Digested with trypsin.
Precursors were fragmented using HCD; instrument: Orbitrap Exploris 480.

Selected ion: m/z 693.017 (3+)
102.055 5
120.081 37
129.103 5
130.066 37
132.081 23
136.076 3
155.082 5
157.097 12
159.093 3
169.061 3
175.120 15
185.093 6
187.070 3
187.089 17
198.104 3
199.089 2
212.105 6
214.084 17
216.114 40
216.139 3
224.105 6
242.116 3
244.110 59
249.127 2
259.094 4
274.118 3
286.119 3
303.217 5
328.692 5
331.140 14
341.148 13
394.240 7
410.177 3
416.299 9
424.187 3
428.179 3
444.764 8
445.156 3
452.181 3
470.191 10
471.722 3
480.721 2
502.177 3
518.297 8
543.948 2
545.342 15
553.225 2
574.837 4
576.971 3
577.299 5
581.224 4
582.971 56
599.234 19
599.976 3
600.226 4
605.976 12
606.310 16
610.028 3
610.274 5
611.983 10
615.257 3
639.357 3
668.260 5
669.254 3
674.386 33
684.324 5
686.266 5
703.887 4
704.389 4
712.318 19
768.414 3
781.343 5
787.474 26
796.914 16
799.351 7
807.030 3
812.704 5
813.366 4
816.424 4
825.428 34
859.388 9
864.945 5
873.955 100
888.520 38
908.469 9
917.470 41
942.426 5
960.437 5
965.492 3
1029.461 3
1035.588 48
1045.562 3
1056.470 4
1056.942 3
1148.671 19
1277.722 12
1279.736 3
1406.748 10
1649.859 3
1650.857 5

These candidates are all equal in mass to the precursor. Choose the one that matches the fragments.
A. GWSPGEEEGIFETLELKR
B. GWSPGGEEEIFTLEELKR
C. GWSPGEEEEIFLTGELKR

Option B: GWSPGGEEEIFTLEELKR. The counts of b and y ions that match are 17 for A, 25 for B and 11 for C.

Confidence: very strong
Annotation:
- 102.055: E immonium
- 120.081: F immonium
- 155.082: internal-PG
- 157.097: internal-SP-CO
- 159.093: W immonium
- 169.061: internal-GE-H2O
- 175.120: y1
- 185.093: internal-SP
- 187.070: internal-GE
- 212.105: internal-PGG
- 216.114: a2
- 224.105: internal-SPG-H2O
- 242.116: internal-SPG
- 244.110: b2
- 249.127: internal-FT
- 259.094: internal-EE
- 274.118: internal-WS
- 303.217: y2
- 328.692: y5-H2O++
- 331.140: b3
- 341.148: internal-PGGE
- 394.240: y6++
- 410.177: b4-H2O
- 416.299: y3
- 444.764: y7++
- 445.156: internal-GEEE
- 470.191: internal-PGGEE
- 518.297: y8++
- 545.342: y4
- 574.837: y9++
- 582.971: y15+++
- 599.234: internal-PGGEEE
- 611.983: y16+++
- 639.357: y10++
- 674.386: y5
- 703.887: y11++
- 704.389: y11++ 13C
- 768.414: y12++
- 787.474: y6
- 796.914: y13++
- 816.424: y14-H2O++
- 825.428: y14++
- 864.945: y15-H2O++
- 873.955: y15++
- 888.520: y7
- 908.469: y16-H2O++
- 917.470: y16++
- 1035.588: y8
- 1148.671: y9
- 1277.722: y10
- 1406.748: y11
- 1649.859: y14
- 1650.857: y14 13C